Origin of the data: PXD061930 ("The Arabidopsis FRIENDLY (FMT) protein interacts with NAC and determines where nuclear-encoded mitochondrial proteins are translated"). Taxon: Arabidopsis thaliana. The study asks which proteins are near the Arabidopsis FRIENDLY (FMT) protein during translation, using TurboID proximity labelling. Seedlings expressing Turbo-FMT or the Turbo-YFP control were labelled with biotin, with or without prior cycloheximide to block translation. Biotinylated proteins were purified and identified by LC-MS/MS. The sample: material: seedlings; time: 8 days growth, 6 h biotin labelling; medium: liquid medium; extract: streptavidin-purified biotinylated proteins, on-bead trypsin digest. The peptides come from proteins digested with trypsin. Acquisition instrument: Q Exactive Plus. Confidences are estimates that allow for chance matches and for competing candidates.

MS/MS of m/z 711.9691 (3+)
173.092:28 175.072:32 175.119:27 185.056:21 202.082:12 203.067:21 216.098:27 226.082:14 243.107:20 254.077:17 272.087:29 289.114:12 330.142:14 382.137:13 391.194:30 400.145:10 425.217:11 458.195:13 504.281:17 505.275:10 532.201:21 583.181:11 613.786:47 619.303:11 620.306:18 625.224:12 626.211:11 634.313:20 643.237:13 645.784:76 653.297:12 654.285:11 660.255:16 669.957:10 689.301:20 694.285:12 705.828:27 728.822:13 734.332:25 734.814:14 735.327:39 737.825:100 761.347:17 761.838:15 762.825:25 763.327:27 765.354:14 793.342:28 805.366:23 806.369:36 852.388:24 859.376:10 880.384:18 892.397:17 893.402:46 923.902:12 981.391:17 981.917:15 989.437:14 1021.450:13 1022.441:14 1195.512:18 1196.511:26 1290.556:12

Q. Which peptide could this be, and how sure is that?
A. DSSQNQPSPGM(ox)HSMSSTPSR (0.98)

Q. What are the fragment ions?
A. 737.83 (y14^2); 645.78 (y12^2); 613.79 (y12-64^2); 175.07 (a2); 272.09 (b3-18); 793.34 (y15-17^2); 705.83 (y14-64^2); 175.12 (y1); 852.39 (y8); 203.07 (b2); 185.06 (b2-18); 532.20 (b5); 634.31 (y6); 689.30 (y13^2); 981.39 (b10-17); 660.26 (b6); 989.44 (y9); 765.35 (y7); 330.14 (int. SQN); 643.24 (b6-17); 728.82 (y14-18^2); 1290.56 (y12); 400.15 (b4-18)

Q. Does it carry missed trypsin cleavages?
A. It has none.

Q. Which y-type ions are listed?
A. y1, y6, y7, y8, y9, y12, y13 and y14.

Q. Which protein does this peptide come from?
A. non-specific serine/threonine protein kinase (C24_LOCUS9561, A0A5S9X3M0), residues 537 to 556; it is shared, with other genes numbering 2.